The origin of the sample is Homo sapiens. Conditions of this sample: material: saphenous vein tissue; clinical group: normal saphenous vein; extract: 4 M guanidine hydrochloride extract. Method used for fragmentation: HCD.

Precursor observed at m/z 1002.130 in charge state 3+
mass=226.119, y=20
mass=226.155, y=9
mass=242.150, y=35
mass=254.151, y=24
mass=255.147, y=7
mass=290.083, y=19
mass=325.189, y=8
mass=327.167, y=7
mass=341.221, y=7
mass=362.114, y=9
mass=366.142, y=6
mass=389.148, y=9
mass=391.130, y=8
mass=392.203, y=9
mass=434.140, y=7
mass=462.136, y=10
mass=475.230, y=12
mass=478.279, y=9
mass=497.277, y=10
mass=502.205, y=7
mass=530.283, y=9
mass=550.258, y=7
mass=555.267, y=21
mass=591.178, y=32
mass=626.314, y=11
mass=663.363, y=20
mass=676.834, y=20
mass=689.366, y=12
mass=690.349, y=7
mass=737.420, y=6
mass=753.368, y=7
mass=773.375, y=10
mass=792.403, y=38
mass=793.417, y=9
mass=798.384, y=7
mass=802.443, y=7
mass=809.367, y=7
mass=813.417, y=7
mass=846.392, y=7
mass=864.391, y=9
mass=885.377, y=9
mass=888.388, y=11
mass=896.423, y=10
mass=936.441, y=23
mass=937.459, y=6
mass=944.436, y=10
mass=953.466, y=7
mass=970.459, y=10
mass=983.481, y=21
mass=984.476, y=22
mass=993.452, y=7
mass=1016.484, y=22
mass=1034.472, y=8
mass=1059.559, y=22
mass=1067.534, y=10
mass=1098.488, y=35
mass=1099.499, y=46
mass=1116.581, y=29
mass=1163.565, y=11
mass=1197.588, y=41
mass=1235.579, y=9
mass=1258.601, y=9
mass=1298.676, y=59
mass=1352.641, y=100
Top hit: QNYNPQTGIFTC[Carbamidomethyl]EVPGVYYFAYHVH
Assignment confidence: 0.90
Modified residues: carbamidomethylation on C12; Chemical formula: C140H190N34O39S; Calculated mass: 3003.3650 Da; Share of listed intensity explained: 35%; Order not shown by the fragments: Q1-I9, T11-V14, P15-V17, V24-H25
Matched peaks: internal-VPG at 254.151, y2 at 255.147, internal-PQT at 327.167, b3-17 at 389.148, internal-TC[Carbamidomethyl]E at 391.130, y3 at 392.203, internal-PQTGI at 497.277, b4-18 at 502.205, y8^2+ at 550.258, y4 at 555.267, y5 at 626.314, y11^2+ at 676.834, y6 at 773.375, b8-18 at 885.377, y7 at 936.441, b9 at 1016.484, y8 at 1099.499, b10 at 1163.565, y11 at 1352.641